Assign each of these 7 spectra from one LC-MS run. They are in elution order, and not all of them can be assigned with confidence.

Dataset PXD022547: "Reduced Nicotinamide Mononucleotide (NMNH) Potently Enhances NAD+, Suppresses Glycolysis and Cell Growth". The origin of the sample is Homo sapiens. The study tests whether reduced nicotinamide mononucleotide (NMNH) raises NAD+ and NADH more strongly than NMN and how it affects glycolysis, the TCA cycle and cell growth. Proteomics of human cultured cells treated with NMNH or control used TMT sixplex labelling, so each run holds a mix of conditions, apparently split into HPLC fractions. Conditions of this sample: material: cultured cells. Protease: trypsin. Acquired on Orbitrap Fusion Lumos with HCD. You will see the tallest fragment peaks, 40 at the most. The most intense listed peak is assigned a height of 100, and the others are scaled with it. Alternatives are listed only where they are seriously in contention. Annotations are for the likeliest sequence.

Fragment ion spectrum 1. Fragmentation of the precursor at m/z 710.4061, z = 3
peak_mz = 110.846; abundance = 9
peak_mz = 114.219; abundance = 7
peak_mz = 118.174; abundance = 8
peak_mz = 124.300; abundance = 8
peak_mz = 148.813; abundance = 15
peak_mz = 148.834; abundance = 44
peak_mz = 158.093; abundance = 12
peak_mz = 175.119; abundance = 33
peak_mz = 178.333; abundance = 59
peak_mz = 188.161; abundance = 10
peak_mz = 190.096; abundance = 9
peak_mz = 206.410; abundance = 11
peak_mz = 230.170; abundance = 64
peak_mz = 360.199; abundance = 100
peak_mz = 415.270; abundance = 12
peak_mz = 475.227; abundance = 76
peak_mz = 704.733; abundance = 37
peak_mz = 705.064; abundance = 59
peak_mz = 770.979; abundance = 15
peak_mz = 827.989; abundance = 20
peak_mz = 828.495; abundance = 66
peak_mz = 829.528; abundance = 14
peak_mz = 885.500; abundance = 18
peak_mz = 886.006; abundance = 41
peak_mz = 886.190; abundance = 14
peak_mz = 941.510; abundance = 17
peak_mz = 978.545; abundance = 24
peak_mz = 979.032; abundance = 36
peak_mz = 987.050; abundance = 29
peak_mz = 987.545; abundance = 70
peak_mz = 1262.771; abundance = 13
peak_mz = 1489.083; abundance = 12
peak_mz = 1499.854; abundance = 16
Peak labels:
- y1-NH3, 158.093
- y1, 175.119
- tag ion, 230.170
- y3, 360.199
- b3²⁺, 415.270
- y4, 475.227
- precursor-NH3³⁺, 704.733
- precursor-NH3³⁺ M+1, 705.064
- b8²⁺, 827.989
- b3, 829.528
- b9²⁺, 885.500
Likeliest peptide: [TMT6plex]-QNK[TMT6plex]PQK[TMT6plex]QN[Deamidated]DGQR, tentative, 60%
Observed mass: 2128.196 Da

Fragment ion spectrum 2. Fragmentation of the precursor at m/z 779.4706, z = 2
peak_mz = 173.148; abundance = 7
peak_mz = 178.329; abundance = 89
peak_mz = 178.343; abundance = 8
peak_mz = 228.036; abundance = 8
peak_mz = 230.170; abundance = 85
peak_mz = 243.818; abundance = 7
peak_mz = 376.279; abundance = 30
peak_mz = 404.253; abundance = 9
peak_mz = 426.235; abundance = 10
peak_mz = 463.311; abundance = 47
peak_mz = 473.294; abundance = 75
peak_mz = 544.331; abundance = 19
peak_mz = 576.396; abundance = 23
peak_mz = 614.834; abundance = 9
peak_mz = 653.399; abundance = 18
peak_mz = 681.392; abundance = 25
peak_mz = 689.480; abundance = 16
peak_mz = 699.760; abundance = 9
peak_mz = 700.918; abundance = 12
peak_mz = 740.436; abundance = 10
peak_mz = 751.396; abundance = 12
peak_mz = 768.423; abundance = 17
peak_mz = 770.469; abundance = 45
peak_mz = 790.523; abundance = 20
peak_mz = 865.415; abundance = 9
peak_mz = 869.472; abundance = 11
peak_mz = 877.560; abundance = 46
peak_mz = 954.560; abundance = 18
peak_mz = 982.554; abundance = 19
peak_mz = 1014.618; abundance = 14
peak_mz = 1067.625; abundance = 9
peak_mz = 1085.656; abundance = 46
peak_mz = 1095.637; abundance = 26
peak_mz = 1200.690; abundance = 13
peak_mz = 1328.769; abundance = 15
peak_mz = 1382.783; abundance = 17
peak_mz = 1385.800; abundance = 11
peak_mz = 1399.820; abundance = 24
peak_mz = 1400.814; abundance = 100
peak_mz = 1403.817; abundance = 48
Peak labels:
- tag ion, 230.170
- y1, 376.279
- b6-H2O²⁺, 426.235
- y2, 463.311
- b2, 473.294
- b3, 544.331
- y3, 576.396
- a4, 653.399
- b4, 681.392
- y4, 689.480
- b5-NH3, 751.396
- b5, 768.423
- precursor-H2O²⁺, 770.469
- y5, 790.523
- b6, 869.472
- y6, 877.560
- a7, 954.560
- b7, 982.554
- y7, 1014.618
- y8, 1085.656
- b8, 1095.637
- y9, 1200.690
Likeliest peptide: K[TMT6plex]DAHSTLLSK[TMT6plex], leaning, 80%; or [TMT6plex]-KDAHSTLLSK[TMT6plex], doubtful, 20%
Too few site-determining ions to place the modification firmly.
Observed mass: 1556.927 Da

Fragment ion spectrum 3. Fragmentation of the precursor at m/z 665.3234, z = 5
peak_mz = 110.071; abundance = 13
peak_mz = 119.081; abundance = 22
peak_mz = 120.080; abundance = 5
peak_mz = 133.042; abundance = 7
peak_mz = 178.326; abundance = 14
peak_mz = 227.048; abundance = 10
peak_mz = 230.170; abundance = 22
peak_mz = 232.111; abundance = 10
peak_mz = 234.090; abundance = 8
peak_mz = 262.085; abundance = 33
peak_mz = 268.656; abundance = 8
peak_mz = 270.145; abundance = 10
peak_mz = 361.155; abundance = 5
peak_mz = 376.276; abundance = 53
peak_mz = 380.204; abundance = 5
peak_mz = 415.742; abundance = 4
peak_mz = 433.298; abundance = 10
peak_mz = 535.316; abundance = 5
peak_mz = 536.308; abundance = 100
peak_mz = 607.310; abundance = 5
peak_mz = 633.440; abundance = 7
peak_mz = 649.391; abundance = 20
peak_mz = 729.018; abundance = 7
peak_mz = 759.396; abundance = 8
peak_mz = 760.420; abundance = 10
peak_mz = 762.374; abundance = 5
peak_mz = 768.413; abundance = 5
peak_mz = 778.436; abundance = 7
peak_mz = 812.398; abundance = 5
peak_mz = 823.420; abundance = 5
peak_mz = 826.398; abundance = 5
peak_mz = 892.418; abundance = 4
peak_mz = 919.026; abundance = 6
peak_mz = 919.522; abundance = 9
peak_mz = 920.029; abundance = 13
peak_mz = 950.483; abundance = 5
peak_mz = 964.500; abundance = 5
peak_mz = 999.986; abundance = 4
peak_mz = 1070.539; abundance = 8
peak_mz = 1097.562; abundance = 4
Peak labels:
- imm H, 110.071
- imm F, 120.080
- imm C(cam), 133.042
- tag ion, 230.170
- a2, 234.090
- b2, 262.085
- y2²⁺, 268.656
- b3, 361.155
- y1, 376.276
- y2, 536.308
- y3, 649.391
- y4-H2O, 760.420
- y4, 778.436
- y6, 950.483
- y7, 1097.562
Likeliest peptide: TC[Carbamidomethyl]VADESHAGC[Carbamidomethyl]EK[TMT6plex]SLHTLFGDELC[Carbamidomethyl]K[TMT6plex], fairly confident, 90%
Formula: C134[13C]8H226N36[15N]2O47S3
Calculated monoisotopic mass: 3321.5834 Da
Precursor mass error: -0.8 ppm
Cleavages seen: 8 of 24
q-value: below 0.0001
Observed mass: 3321.581 Da

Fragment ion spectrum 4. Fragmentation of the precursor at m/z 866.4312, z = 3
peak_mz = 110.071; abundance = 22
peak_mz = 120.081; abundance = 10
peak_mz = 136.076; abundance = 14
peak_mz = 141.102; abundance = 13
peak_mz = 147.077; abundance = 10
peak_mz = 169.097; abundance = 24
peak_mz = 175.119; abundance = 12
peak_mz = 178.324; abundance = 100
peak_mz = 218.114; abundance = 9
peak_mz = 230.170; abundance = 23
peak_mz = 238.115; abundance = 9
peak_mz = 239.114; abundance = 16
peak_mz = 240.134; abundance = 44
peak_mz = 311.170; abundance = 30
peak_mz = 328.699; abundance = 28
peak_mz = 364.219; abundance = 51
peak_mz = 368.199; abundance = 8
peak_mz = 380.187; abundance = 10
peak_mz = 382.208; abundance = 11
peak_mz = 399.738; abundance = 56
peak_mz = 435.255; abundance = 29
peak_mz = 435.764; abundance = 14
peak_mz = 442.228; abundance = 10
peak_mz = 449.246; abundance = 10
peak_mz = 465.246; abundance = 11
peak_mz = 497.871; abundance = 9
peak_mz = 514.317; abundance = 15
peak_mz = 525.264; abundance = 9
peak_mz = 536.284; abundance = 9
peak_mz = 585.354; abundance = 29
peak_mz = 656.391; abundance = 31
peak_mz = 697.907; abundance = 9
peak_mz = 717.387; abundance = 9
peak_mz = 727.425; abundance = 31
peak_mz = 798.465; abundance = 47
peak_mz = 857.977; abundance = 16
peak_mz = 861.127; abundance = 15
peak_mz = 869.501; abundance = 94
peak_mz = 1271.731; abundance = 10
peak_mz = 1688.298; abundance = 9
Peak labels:
- imm H, 110.071
- imm F, 120.081
- imm Y, 136.076
- y1, 175.119
- b5²⁺, 328.699
- b6²⁺, 364.219
- b7²⁺, 399.738
- b8²⁺, 435.255
- b3, 514.317
- b10²⁺, 536.284
- b4, 585.354
- b5, 656.391
- b6, 727.425
- b7, 798.465
- b8, 869.501
Likeliest peptide: [TMT6plex]-RGAAAAAAAMASETSGHQGYQGFR isolated at M+2, tentative, 60%
Observed mass: 2596.272 Da (M+2 peak)

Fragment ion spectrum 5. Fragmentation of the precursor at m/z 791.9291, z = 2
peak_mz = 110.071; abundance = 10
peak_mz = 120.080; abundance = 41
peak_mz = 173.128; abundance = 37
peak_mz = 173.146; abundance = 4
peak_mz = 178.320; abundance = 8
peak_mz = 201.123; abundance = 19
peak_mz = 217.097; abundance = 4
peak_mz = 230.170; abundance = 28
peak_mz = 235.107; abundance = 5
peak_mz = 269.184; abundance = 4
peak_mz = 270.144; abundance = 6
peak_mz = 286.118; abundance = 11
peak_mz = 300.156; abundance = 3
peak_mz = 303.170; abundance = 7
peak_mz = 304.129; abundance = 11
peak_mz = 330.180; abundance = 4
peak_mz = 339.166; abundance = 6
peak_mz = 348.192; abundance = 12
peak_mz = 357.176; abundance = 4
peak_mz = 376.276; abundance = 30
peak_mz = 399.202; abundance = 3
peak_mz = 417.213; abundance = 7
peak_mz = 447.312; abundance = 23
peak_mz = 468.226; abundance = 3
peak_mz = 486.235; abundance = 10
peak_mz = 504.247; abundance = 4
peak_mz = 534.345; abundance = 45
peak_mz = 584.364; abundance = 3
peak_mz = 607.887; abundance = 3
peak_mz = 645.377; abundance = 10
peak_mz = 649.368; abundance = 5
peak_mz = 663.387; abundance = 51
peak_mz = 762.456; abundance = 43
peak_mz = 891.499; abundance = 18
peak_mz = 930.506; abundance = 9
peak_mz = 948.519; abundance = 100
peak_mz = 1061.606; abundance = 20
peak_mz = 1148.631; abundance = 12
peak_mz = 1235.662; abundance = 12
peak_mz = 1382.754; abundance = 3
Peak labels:
- imm F, 120.080
- a2, 173.128
- b2, 201.123
- internal-FS-H2O, 217.097
- tag ion, 230.170
- internal-FS, 235.107
- internal-IGE, 300.156
- b3-H2O, 330.180
- b3, 348.192
- y1, 376.276
- b4-H2O, 417.213
- y2, 447.312
- b5-H2O, 504.247
- y3, 534.345
- y4-H2O, 645.377
- y4, 663.387
- y5, 762.456
- y6, 891.499
- y7-H2O, 930.506
- y7, 948.519
- y8, 1061.606
- y9, 1148.631
- y10, 1235.662
Likeliest peptide: SLFSSIGEVESAK[TMT6plex], confident, 99%
Formula: C67[13C]4H116N15[15N]O24
Calculated monoisotopic mass: 1581.8453 Da
Precursor mass error: -1.0 ppm
Cleavages seen: 11 of 12
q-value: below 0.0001
Observed mass: 1581.844 Da

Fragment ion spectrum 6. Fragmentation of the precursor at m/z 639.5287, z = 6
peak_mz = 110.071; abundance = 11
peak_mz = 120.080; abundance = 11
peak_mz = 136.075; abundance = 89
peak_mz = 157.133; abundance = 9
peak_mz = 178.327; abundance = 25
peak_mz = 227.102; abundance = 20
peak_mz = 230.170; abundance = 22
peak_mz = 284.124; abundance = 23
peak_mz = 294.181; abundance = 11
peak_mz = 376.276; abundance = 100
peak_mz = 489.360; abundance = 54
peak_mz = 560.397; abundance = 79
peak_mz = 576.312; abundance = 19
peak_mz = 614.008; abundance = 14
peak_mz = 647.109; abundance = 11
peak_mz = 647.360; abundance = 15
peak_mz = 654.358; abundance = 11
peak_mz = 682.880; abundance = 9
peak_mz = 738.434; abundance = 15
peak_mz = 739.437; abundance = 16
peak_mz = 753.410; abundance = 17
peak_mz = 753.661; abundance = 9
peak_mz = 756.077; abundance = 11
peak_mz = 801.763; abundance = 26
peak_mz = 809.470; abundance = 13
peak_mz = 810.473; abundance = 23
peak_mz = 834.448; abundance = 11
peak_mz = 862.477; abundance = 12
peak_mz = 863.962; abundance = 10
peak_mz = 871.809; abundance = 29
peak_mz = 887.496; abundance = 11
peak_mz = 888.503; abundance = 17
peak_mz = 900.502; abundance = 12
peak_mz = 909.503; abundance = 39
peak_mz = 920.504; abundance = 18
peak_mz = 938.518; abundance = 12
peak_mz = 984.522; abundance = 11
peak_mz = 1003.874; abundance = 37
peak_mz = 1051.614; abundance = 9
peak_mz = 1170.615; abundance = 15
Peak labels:
- imm H, 110.071
- imm Y, 136.075
- tag ion, 230.170
- internal-PAD, 284.124
- y1, 376.276
- y2, 489.360
- y3, 560.397
- b11³⁺, 576.312
- b12³⁺, 614.008
- b16³⁺, 756.077
- b17³⁺, 801.763
- b11²⁺, 863.962
- b19³⁺, 871.809
- b20³⁺, 909.503
- b12²⁺, 920.504
- b23³⁺, 1003.874
Likeliest peptide: [TMT6plex]-VM[Oxidation]IGENVDEK[TMT6plex]HLPTLDHPIIPADYVAIK[TMT6plex] isolated at M+1, leaning, 70%
Observed mass: 3831.129 Da (M+1 peak)

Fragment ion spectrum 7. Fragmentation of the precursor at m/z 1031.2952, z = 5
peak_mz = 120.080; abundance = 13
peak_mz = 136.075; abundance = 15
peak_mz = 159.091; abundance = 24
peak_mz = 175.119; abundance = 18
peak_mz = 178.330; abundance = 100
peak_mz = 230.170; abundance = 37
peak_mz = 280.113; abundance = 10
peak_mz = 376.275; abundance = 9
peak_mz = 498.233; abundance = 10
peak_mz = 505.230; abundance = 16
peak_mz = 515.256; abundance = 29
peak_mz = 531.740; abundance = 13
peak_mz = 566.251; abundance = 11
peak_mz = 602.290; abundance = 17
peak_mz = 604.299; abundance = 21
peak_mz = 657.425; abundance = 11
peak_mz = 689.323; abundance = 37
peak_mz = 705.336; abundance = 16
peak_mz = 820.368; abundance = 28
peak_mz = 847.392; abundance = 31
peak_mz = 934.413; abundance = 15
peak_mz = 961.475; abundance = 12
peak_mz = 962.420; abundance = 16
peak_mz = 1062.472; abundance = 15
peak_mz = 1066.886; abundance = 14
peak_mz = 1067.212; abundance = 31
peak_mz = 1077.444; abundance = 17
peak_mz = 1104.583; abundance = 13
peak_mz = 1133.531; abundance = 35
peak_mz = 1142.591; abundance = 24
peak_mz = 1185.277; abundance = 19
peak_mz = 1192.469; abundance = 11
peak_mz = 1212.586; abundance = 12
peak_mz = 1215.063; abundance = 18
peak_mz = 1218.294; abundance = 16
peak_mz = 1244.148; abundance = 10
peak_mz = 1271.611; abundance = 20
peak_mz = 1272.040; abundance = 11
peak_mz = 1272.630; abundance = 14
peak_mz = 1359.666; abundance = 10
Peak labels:
- imm F, 120.080
- imm Y, 136.075
- imm W, 159.091
- y1, 175.119
- tag ion, 230.170
- y4-NH3, 498.233
- b2, 505.230
- y4, 515.256
- y5, 602.290
- b3, 604.299
- internal-WLK[TMT6plex], 657.425
- y6, 689.323
- b4, 705.336
- b5, 820.368
- y8, 847.392
- b6, 934.413
- y9, 962.420
- b7, 1062.472
- b21³⁺, 1066.886
- b21³⁺ M+1, 1067.212
- y10, 1077.444
- b22³⁺, 1104.583
- b16²⁺, 1133.531
- b23³⁺, 1142.591
- b24³⁺, 1185.277
- y11, 1192.469
- y19²⁺, 1212.586
- b17²⁺, 1215.063
- b25³⁺, 1218.294
- b18²⁺, 1271.611
Likeliest peptide: [TMT6plex]-C[Carbamidomethyl]DVTDNQSEVADK[TMT6plex]TEDYLWLK[TMT6plex]LNQVC[Carbamidomethyl]FDDDGTSSPQDR isolated at M+1, confident, 98%
Formula: C210[13C]12H343N54[15N]3O79S2
Calculated monoisotopic mass: 5150.4330 Da
Cleavages seen: 23 of 37
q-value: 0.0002
Observed mass: 5151.440 Da (M+1 peak)